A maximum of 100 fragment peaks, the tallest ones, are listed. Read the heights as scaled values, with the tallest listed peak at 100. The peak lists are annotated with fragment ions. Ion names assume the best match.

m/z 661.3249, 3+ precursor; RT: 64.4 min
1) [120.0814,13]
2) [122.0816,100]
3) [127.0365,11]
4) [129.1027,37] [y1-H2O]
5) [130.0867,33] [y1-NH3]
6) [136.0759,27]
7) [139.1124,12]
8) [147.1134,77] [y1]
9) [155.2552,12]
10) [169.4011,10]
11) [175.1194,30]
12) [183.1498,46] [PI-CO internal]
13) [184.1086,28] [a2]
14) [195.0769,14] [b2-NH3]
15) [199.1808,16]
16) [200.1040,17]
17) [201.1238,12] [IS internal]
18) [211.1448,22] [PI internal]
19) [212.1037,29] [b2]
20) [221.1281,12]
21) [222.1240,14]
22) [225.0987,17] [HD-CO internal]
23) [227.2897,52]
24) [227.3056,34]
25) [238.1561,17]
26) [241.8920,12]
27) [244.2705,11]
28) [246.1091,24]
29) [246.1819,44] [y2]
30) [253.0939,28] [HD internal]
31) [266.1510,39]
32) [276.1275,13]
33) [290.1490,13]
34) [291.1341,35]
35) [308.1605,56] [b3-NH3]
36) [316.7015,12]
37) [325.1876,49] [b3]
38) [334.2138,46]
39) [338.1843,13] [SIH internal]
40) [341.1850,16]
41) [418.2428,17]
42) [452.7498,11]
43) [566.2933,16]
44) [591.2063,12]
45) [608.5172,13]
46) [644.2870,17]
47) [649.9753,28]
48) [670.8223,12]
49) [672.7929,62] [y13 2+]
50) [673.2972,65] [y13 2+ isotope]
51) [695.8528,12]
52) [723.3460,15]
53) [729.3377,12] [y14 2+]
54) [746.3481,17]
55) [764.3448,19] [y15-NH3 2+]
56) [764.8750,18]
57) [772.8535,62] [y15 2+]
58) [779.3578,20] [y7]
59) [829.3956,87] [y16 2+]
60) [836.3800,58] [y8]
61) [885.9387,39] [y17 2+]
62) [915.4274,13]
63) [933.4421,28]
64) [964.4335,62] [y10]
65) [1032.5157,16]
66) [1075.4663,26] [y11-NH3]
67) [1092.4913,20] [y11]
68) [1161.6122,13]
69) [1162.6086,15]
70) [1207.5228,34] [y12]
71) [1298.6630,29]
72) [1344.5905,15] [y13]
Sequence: NPIISIHDQGAGGNC(mmts)NVVK [secure]
Chemical formula: C82H136N26O27S2
Precursor mass error: +1.0 ppm
Matched intensity: 55%
Bonds covered: 12 of 18
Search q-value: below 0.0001
Neutral mass: 1980.953 Da
Stretches of unproven order: N1-P2, G10-A11, G13-V17

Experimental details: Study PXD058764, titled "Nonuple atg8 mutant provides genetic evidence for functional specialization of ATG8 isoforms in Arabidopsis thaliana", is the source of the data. Sample source (organism): Arabidopsis thaliana. The proteins were cleaved with trypsin. Run on Orbitrap Exploris 480, fragmented with HCD.